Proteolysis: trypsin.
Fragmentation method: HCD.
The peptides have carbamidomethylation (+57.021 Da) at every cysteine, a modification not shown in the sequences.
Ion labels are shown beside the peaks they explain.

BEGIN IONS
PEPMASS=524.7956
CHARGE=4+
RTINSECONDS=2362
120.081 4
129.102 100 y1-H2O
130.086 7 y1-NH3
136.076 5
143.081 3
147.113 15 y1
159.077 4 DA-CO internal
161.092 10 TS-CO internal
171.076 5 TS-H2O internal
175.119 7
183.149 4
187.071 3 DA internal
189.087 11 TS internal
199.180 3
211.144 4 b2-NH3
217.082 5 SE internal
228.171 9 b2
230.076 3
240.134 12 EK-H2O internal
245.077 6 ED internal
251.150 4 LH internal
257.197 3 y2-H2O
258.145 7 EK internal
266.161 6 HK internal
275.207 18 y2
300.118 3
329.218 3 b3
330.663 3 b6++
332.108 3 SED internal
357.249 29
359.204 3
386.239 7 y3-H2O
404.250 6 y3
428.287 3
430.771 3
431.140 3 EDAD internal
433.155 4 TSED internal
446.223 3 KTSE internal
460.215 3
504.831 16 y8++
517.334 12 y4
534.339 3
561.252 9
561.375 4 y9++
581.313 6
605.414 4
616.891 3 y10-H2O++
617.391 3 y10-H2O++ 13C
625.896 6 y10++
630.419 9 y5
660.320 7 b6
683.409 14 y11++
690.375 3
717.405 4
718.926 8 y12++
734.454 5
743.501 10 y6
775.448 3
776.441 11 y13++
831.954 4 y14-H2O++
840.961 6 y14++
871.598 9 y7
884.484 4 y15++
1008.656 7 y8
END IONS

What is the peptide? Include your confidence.
VKTSEDADELHKILLEKK (0.99)

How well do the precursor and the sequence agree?
The calculated m/z comes out at 524.7954, for an error of +0.4 ppm.

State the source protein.
Nuclear pore complex protein Nup50 (NUP50, Q9UKX7), residues 449 to 466.

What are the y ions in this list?
y1, y2, y3, y4, y5, y6, y7, y8, y9, y10, y11, y12, y13, y14 and y15.